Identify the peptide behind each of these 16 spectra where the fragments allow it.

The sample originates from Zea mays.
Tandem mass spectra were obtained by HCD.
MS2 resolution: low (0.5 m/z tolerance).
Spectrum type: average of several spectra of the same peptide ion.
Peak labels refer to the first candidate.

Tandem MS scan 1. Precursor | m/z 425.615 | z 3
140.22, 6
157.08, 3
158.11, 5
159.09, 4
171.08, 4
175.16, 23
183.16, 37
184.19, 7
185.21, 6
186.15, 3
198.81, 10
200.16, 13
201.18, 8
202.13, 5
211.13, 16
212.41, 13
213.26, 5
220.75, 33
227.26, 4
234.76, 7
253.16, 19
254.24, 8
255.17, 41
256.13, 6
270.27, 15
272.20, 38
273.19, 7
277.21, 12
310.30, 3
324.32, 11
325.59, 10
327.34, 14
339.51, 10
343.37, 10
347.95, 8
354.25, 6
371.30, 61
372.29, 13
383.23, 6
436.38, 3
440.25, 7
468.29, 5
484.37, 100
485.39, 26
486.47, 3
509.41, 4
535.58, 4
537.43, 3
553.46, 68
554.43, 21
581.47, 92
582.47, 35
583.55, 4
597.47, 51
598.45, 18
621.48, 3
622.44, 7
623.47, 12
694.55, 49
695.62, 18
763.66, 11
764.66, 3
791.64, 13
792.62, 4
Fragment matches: 175.16: y1, 272.20: y2, 484.37: y4, 597.47: y5, 694.55: y6, 347.95: y6^2, 270.27: b2, 468.29: b4, 234.76: b4^2, 791.64: b7, 158.11: y1-NH3, 255.17: y2-NH3, 253.16: b2-NH3, 343.37: a3, 371.30: y3 or b3, 581.47: b5 or y10^2, 485.39: y4 iso1, 598.45: y5 iso1, 695.62: y6 iso1, 792.62: b7 iso1
Sequence: LRTPLPLLVPR (99%)
Modifications: none; Formula: C60H107N17O13; Explained intensity: 56%; Order not shown by the fragments: L1-R2, T3-P4, L8-V9

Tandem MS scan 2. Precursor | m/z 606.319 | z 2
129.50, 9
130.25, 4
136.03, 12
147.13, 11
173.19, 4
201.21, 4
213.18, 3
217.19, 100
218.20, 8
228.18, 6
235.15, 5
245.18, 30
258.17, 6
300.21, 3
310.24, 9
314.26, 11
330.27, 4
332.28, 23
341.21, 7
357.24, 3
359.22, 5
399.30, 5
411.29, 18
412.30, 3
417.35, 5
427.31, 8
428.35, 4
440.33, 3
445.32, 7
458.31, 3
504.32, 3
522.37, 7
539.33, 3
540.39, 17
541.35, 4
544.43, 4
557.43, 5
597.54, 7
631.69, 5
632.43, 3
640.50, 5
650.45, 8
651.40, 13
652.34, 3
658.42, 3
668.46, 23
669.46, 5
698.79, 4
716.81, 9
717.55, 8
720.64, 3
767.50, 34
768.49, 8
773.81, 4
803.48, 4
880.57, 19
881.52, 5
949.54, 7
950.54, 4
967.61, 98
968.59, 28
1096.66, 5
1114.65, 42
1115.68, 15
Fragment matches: 147.13: y1, 310.24: y2, 411.29: y3, 540.39: y4, 668.46: y5, 767.50: y6, 880.57: y7, 967.61: y8, 1114.65: y9, 245.18: b2, 332.28: b3, 445.32: b4, 544.43: b5, 522.37: y4-H2O, 650.45: y5-H2O, 651.40: y5-NH3, 949.54: y8-H2O, 1096.66: y9-H2O, 314.26: b3-H2O, 427.31: b4-H2O, 217.19: a2, 417.35: a4, 597.54: p-H2O^2, 136.03: imm Y, 412.30: y3 iso1, 541.35: y4 iso1, 652.34: y5-NH3 iso1, 669.46: y5 iso1, 768.49: y6 iso1, 881.52: y7 iso1, 968.59: y8 iso1, 1115.68: y9 iso1
Sequence: PFSLVQETYK (99%)
Modifications: none; Formula: C57H86N12O17; Explained intensity: 80%; Order not shown by the fragments: none

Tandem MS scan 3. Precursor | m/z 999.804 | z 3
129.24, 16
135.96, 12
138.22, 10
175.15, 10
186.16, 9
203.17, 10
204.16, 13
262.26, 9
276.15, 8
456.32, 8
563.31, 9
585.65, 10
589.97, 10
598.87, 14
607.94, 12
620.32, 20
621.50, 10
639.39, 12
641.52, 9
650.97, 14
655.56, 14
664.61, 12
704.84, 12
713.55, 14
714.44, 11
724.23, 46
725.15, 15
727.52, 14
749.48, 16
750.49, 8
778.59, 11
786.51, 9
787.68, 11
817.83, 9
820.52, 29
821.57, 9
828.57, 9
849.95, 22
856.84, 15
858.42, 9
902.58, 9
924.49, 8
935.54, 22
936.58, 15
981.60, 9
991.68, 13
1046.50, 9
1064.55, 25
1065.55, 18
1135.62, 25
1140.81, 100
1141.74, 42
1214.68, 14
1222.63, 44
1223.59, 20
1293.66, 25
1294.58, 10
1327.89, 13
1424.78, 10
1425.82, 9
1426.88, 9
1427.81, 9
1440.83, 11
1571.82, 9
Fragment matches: 262.26: y2, 563.31: y5, 620.32: y6, 749.48: y7, 820.52: y8, 935.54: y9, 1064.55: y10, 1135.62: y11, 1222.63: y12, 1293.66: y13, 1424.78: y14, 1571.82: y15, 786.51: y15^2, 203.17: b2, 639.39: b6, 1214.68: b13, 607.94: b13^2, 1327.89: b14, 664.61: b14^2, 1426.88: b15, 787.68: b16^2, 981.60: b10-H2O, 778.59: b16-H2O^2, 175.15: y1 or a2, 621.50: y6 iso1, 750.49: y7 iso1, 821.57: y8 iso1, 936.58: y9 iso1, 1065.55: y10 iso1, 1223.59: y12 iso1, 1294.58: y13 iso1, 1425.82: y14 iso1, 1427.81: b15 iso1
Sequence: MAVVHTTGTTGTGLVM(+15.99)MASAEDAEGTSLSR (70%); else MAVVHTTGTTGTGLVMM(+15.99)ASAEDAEGTSLSR (25%)
The site of the modification is ambiguous.

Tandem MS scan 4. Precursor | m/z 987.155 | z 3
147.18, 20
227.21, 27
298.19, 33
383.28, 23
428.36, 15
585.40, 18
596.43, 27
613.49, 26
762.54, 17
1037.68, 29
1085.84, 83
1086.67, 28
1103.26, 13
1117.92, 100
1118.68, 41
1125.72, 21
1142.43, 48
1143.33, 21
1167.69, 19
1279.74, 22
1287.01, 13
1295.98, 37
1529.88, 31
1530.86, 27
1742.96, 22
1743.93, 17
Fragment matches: 147.18: y1, 1037.68: y8, 1279.74: y10, 1529.88: y12, 1742.96: y15, 1117.92: y19^2, 1295.98: y22^2, 613.49: b6, 596.43: b6-NH3, 585.40: a6, 1287.01: y22-H2O^2 or y22-NH3^2, 1530.86: y12 iso1, 1743.93: y15 iso1
Sequence: LNAAGWISEQM(+15.99)GGVSYLEYLRDLETK (90%)
Modifications: oxidation on M11; Formula: C131H203N33O43S; Explained intensity: 50%; Order not shown by the fragments: L1-A4, G5-W6, S8-M11, G12-V14, S15-Y16, L17-E18, Y19-T25

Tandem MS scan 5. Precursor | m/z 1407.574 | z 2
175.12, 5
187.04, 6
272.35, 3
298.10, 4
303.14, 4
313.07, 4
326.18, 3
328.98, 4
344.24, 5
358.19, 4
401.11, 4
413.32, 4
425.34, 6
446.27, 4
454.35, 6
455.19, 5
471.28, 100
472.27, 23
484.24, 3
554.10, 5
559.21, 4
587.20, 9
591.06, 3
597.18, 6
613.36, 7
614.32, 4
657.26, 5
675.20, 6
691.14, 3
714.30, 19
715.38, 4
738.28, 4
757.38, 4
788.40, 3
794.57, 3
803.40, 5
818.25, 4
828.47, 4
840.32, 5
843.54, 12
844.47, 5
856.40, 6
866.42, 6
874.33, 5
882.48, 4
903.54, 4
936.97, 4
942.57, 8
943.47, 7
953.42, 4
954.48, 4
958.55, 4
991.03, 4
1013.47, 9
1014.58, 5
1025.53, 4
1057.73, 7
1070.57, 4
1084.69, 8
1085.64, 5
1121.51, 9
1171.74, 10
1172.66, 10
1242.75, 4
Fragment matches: 175.12: y1, 303.14: y2, 471.28: y4, 714.30: y7, 843.54: y8, 942.57: y9, 1013.47: y10, 1084.69: y11, 1242.75: y13, 675.20: b6, 454.35: y4-NH3, 803.40: b8-H3PO4, 874.33: b9-H3PO4, 954.48: b9-H2O, 358.19: a3, 1171.74: y12 or y24^2, 472.27: y4 iso1, 715.38: y7 iso1, 844.47: y8 iso1, 1014.58: y10 iso1, 1085.64: y11 iso1
Sequence: MS(+79.97)SSSDPEADAEPTSASAAVEGADPAQR (30%); else MSSS(+79.97)SDPEADAEPTSASAAVEGADPAQR (25%); else MSSSS(+79.97)DPEADAEPTSASAAVEGADPAQR (25%); else MSS(+79.97)SSDPEADAEPTSASAAVEGADPAQR (20%)
The site of the modification is ambiguous.

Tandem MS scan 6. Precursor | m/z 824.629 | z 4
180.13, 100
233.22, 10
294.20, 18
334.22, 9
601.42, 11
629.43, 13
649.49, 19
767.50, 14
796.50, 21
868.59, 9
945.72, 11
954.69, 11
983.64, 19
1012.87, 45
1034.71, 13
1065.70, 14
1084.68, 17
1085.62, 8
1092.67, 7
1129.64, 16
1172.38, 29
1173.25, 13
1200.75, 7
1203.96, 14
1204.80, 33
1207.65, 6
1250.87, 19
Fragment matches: 294.20: y2, 649.49: y5, 796.50: y6, 1129.64: y9, 1200.75: y10, 1203.96: y22^2, 983.64: y26^3, 1012.87: y27^3, 1250.87: b23^2, 233.22: a2
Sequence: LM(+15.99)SLQYHPESSPGPHDSDTAFGEFIELM(+15.99)K (90%)
Modifications: oxidation on M2 and oxidation on M28; Formula: C145H215N35O49S2; Explained intensity: 37%; Order not shown by the fragments: L1-M2, L4-H7, P8-T19, F21-E23, I25-L27, M28-K29

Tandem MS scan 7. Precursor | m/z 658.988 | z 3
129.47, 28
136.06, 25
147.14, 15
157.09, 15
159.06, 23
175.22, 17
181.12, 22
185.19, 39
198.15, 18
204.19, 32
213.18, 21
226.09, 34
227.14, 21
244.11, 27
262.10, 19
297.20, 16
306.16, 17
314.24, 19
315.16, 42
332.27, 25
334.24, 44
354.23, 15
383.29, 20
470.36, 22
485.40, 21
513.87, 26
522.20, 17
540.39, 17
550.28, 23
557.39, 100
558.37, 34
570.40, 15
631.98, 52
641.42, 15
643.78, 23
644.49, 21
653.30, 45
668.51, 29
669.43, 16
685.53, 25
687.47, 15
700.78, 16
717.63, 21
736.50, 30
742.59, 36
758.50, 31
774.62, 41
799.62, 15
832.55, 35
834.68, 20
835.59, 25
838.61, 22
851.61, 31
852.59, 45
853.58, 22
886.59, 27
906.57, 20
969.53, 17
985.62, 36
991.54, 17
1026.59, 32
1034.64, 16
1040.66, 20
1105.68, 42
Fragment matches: 147.14: y1, 204.19: y2, 332.27: y3, 557.39: y5, 685.53: y6, 832.55: y7, 969.53: y8, 485.40: y8^2, 1026.59: y9, 513.87: y9^2, 570.40: y10^2, 643.78: y11^2, 717.63: y12^2, 774.62: y13^2, 244.11: b2, 315.16: b3, 758.50: b13^2, 886.59: b15^2, 314.24: y3-H2O, 297.20: b3-H2O, 653.30: p-H2O^3, 558.37: y5 iso1
Sequence: QDAINM(+15.99)FLGHFQPQQGK (99%)
Modifications: oxidation on M6; Formula: C87H131N25O26S; Explained intensity: 40%; Order not shown by the fragments: Q1-D2

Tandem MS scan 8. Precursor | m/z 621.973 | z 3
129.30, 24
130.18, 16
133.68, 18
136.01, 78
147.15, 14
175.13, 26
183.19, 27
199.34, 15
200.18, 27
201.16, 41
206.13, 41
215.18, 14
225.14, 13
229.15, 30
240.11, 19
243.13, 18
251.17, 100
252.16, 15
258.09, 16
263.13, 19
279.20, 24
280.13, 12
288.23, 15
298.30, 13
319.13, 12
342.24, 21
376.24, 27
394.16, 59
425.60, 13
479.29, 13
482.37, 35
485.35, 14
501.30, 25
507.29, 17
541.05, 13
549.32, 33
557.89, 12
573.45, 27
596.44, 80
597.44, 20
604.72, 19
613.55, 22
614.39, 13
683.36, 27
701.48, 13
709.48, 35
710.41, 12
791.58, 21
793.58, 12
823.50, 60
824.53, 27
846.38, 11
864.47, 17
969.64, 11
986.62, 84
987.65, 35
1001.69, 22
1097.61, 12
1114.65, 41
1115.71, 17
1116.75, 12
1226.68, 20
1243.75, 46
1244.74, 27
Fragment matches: 175.13: y1, 288.23: y2, 482.37: y4, 596.44: y5, 709.48: y6, 823.50: y7, 986.62: y8, 793.58: y13^2, 279.20: b2, 394.16: b3, 507.29: b4, 1226.68: y10-H2O, 376.24: b3-H2O, 251.17: a2, 479.29: a4, 136.01: imm Y, 597.44: y5 iso1, 710.41: y6 iso1, 824.53: y7 iso1, 987.65: y8 iso1
Sequence: MFDLIEQ(+0.98)YNLNGHIR (75%); else MFDLIEQYN(+0.98)LNGHIR (15%); else MFDLIEQYNLN(+0.98)GHIR (10%)
The site of the modification is ambiguous.

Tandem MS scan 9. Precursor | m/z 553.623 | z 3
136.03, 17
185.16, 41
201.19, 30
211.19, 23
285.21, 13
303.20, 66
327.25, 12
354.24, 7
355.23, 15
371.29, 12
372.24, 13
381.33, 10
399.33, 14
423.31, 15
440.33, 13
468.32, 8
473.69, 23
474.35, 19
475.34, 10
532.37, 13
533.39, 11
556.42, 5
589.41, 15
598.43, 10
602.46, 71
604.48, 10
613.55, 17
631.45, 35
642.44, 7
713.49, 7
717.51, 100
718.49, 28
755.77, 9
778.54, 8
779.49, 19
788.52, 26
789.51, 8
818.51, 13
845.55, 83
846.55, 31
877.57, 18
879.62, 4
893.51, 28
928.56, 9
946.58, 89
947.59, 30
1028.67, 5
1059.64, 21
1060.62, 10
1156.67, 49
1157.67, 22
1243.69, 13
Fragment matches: 602.46: y5, 717.51: y6, 788.52: y7, 845.55: y8, 423.31: y8^2, 946.58: y9, 473.69: y9^2, 1059.64: y10, 354.24: y10^3, 1156.67: y11, 713.49: b7, 928.56: y9-H2O, 285.21: b3-H2O or y2-H2O, 303.20: b3 or y2, 613.55: b13-H2O^2 or y12-H2O^2, 1243.69: b13 or y12, 718.49: y6 iso1, 789.51: y7 iso1, 846.55: y8 iso1, 947.59: y9 iso1, 1060.62: y10 iso1, 1157.67: y11 iso1
Sequence: MGNISPLTGAN(+0.98)GEIRK (99%)
Modifications: deamidation on N11; Formula: C69H119N21O24S; Explained intensity: 62%; Order not shown by the fragments: M1-S5, G12-K16

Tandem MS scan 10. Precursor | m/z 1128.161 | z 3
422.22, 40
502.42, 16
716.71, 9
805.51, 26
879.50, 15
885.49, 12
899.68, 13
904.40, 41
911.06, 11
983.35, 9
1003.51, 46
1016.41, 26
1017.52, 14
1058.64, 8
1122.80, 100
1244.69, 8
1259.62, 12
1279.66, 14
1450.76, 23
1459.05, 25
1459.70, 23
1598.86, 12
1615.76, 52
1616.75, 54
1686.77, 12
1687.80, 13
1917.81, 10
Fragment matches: 879.50: y8, 1016.41: y9, 1259.62: y11, 716.71: y13^2, 1615.76: y15, 1686.77: y16, 1459.05: y28^2, 899.68: y17-H2O^2, 904.40: b9-NH3, 1003.51: b10-NH3, 1279.66: b12-NH3, 1017.52: y9 iso1, 1616.75: y15 iso1, 1687.80: y16 iso1
Sequence: QSHNPGDNAVFEAVTEAPSTAQDHTEDDTGNK (60%)

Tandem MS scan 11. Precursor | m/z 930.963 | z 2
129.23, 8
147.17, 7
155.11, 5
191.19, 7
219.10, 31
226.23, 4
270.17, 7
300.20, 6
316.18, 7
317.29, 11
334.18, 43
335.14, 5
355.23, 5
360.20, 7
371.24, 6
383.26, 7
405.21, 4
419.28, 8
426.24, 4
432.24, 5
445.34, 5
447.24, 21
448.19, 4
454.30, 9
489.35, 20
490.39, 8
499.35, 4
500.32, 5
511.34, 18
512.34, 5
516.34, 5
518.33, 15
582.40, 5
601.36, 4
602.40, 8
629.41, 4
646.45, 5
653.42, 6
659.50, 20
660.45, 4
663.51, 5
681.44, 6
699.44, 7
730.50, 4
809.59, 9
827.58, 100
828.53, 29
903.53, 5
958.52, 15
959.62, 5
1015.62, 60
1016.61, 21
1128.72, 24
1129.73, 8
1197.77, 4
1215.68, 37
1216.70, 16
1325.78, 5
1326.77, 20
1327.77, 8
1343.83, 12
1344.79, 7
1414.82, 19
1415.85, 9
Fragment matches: 147.17: y1, 317.29: y3, 432.24: y4, 489.35: y5, 602.40: y6, 659.50: y7, 730.50: y8, 827.58: y9, 958.52: y10, 1015.62: y11, 1128.72: y12, 1215.68: y13, 1343.83: y14, 1414.82: y15, 219.10: b2, 334.18: b3, 447.24: b4, 518.33: b5, 646.45: b6, 903.53: b9, 129.23: y1-H2O, 300.20: y3-NH3, 809.59: y9-H2O, 499.35: y11-H2O^2, 1197.77: y13-H2O, 1325.78: y14-H2O, 1326.77: y14-NH3, 316.18: b3-H2O, 500.32: b5-H2O, 629.41: b6-NH3, 191.19: a2, 419.28: a4, 448.19: b4 iso1, 490.39: y5 iso1, 660.45: y7 iso1, 959.62: y10 iso1, 1016.61: y11 iso1, 1129.73: y12 iso1, 1216.70: y13 iso1, 1327.77: y14-NH3 iso1, 1415.85: y15 iso1
Sequence: MSDLAQSLGMPAGLGDGLK (99%)
Modifications: none; Formula: C78H133N21O27S2; Explained intensity: 80%; Order not shown by the fragments: M1-S2, G17-L18

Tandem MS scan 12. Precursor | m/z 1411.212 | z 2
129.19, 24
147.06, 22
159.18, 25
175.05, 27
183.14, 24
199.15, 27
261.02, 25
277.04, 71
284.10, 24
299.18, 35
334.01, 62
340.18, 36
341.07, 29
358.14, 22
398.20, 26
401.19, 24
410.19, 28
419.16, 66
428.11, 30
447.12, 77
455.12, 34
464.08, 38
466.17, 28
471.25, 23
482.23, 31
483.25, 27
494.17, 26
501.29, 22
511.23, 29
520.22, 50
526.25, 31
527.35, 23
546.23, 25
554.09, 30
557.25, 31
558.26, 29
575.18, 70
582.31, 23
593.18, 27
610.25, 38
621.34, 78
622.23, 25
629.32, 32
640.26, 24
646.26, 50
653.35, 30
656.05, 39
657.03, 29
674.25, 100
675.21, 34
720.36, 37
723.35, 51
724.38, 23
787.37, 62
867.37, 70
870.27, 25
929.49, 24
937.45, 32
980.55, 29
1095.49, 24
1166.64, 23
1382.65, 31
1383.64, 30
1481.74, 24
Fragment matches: 147.06: y1, 261.02: y2, 419.16: y4, 520.22: y5, 621.34: y6, 720.36: y7, 867.37: y8, 1095.49: y10, 1166.64: y11, 1382.65: y13, 1481.74: y14, 277.04: b2, 334.01: b3, 447.12: b4, 575.18: b5, 674.25: b6, 787.37: b7, 401.19: y4-H2O, 557.25: b5-H2O, 646.26: a6, 980.55: y9 or b9-NH3, 622.23: y6 iso1, 675.21: b6 iso1, 1383.64: y13 iso1
Sequence: M(+15.99)EGLQVLPLEDVVSEADIFVTTTGNK (99%)
Modifications: oxidation on M1; Formula: C123H201N29O44S; Explained intensity: 49%; Order not shown by the fragments: M1-E2, P8-V12, S14-E15, D17-I18, T23-G24

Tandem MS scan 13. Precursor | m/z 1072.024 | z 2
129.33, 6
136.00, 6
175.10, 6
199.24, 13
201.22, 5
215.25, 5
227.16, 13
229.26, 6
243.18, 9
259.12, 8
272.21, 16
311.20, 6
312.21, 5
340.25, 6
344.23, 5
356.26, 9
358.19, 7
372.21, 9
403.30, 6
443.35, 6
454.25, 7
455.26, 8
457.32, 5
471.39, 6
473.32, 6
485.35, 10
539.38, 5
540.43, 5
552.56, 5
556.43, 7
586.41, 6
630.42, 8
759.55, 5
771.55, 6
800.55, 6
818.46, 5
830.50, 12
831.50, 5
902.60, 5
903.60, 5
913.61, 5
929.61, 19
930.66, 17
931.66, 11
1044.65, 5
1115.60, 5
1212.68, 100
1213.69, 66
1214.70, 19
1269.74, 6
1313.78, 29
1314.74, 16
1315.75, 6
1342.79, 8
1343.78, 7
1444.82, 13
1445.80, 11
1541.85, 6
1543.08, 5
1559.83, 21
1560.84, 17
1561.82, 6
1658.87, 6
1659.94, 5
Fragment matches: 175.10: y1, 272.21: y2, 403.30: y3, 630.42: y5, 759.55: y6, 929.61: y8, 1044.65: y9, 1115.60: y10, 1212.68: y11, 1444.82: y13, 1559.83: y14, 1658.87: y15, 227.16: b2, 356.26: b3, 485.35: b4, 1214.70: b11, 1541.85: y14-H2O, 771.55: y14-H2O^2, 913.61: b8-H2O, 199.24: a2, 457.32: a4, 556.43: a5, 830.50: b7 or y7, 1313.78: y12 or b12, 1213.69: y11 iso1, 1445.80: y13 iso1, 1560.84: y14 iso1, 1659.94: y15 iso1
Sequence: LLEEVDMTPADVAENLMPR (99%)
Modifications: none; Formula: C91H151N23O32S2; Explained intensity: 64%; Order not shown by the fragments: M7-T8, V12-A13, N15-L16

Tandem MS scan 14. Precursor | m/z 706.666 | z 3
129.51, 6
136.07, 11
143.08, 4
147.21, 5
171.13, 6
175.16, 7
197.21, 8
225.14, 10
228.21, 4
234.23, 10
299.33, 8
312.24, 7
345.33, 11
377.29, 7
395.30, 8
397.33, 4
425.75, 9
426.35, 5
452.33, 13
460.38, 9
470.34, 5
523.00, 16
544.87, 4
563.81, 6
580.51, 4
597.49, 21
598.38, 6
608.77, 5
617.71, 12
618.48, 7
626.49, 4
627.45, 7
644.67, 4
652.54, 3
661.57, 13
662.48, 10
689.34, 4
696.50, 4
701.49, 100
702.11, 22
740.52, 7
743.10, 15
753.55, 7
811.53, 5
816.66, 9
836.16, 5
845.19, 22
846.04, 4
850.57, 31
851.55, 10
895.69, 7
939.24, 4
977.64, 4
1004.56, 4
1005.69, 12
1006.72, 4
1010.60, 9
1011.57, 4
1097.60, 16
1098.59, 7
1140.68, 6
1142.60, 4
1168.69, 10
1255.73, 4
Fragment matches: 175.16: y1, 345.33: y3, 460.38: y4, 597.49: y5, 299.33: y5^2, 696.50: y6, 753.55: y7, 377.29: y7^2, 850.57: y8, 425.75: y8^2, 1010.60: y9, 1097.60: y10, 617.71: y11^2, 661.57: y12^2, 743.10: y13^2, 816.66: y14^2, 845.19: y15^2, 895.69: y16^2, 939.24: y17^2, 652.54: y12-H2O^2, 225.14: b2-NH3, 312.24: b3-NH3, 470.34: b5-NH3, 1004.56: b9-NH3, 136.07: imm Y, 598.38: y5 iso1, 851.55: y8 iso1, 1011.57: y9 iso1, 1098.59: y10 iso1
Sequence: QLSTGFYSHSC(+57.02)PGVHDAVR (99%)
Modifications: carbamidomethylation on C11; Formula: C91H136N28O29S; Explained intensity: 46%; Order not shown by the fragments: Q1-L2, A17-V18

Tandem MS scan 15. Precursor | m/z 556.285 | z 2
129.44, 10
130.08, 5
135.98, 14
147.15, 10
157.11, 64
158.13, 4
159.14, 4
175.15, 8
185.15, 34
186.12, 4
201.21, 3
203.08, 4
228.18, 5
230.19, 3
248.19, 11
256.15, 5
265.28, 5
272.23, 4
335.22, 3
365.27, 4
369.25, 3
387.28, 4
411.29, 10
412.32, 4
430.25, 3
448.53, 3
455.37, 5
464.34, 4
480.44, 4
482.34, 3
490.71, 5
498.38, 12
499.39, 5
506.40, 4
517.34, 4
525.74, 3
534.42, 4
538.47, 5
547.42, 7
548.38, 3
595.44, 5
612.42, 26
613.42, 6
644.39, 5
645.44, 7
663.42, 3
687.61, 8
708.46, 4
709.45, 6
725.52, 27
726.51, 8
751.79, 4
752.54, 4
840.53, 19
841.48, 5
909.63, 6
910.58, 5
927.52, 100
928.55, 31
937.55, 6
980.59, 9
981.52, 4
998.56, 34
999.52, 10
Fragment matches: 147.15: y1, 248.19: y2, 411.29: y3, 498.38: y4, 612.42: y5, 725.52: y6, 840.53: y7, 927.52: y8, 464.34: y8^2, 998.56: y9, 185.15: b2, 272.23: b3, 387.28: b4, 230.19: y2-H2O, 595.44: y5-NH3, 708.46: y6-NH3, 980.59: y9-H2O, 369.25: b4-H2O, 482.34: b5-H2O, 157.11: a2, 937.55: a9, 135.98: imm Y, 613.42: y5 iso1, 726.51: y6 iso1, 841.48: y7 iso1, 928.55: y8 iso1, 999.52: y9 iso1
Sequence: LASDINSYTK (99%)
Modifications: none; Formula: C48H78N12O18; Explained intensity: 73%; Order not shown by the fragments: none

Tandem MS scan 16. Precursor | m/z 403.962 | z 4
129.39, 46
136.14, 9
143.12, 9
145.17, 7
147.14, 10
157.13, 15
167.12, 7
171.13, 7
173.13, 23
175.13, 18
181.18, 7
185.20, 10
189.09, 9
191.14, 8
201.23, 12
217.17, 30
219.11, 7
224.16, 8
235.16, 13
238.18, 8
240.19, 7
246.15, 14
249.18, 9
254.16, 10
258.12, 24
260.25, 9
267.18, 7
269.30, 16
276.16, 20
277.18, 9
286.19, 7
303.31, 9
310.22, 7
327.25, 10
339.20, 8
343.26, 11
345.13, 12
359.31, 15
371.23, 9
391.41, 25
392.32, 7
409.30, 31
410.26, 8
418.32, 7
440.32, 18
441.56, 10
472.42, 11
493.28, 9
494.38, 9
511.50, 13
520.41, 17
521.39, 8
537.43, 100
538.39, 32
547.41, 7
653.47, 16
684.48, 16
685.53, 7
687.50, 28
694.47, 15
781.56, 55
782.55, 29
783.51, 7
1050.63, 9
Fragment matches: 147.14: y1, 303.31: y2, 440.32: y3, 537.43: y4, 269.30: y4^2, 684.48: y5, 781.56: y6, 391.41: y6^2, 409.30: y11^3, 189.09: b2, 276.16: b3, 286.19: y2-NH3, 520.41: y4-NH3, 171.13: b2-H2O, 258.12: b3-H2O, 371.23: b4-H2O, 521.39: y4-NH3 iso1, 538.39: y4 iso1, 685.53: y5 iso1, 782.55: y6 iso1
Sequence: MGSISPSATPFPHRK (99%)
Modifications: none; Formula: C71H113N21O20S; Explained intensity: 46%; Order not shown by the fragments: M1-G2, S5-T9